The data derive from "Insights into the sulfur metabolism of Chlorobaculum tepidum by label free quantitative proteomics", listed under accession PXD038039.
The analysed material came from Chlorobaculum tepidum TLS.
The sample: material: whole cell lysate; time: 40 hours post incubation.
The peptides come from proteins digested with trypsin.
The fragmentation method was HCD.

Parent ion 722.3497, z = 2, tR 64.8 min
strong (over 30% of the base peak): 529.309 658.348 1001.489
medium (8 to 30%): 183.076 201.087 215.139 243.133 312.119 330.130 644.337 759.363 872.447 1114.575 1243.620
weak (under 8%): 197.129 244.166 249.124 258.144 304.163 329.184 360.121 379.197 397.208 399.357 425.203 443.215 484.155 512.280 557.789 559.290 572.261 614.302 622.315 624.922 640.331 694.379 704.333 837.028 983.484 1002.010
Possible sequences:
- EAELEIDDPKER - 99%
Modified residues: none | Calculated monoisotopic mass: 1442.6889 Da | Mass error: -2.8 ppm | Cleavages seen: 8 of 11 | Protein: non-specific serine/threonine protein kinase (CT1526, Q8KC98) | Residues: 998-1009 | Measured neutral mass: 1442.685 Da | Stretches of unproven order: E1-A2, P9-K10, E11-R12
Peaks accounted for: 183.076 b2-H2O, 201.087 b2, 215.139 int(EL-CO), 243.133 int(EL), 258.144 int(KE), 304.163 y2, 312.119 b3-H2O, 330.130 b3, 425.203 b4-H2O, 443.215 b4, 512.280 y4-NH3, 529.309 y4, 557.789 y9 2+, 572.261 b5, 622.315 y10 2+, 644.337 y5, 759.363 y6, 872.447 y7, 983.484 y8-H2O, 1001.489 y8, 1114.575 y9, 1243.620 y10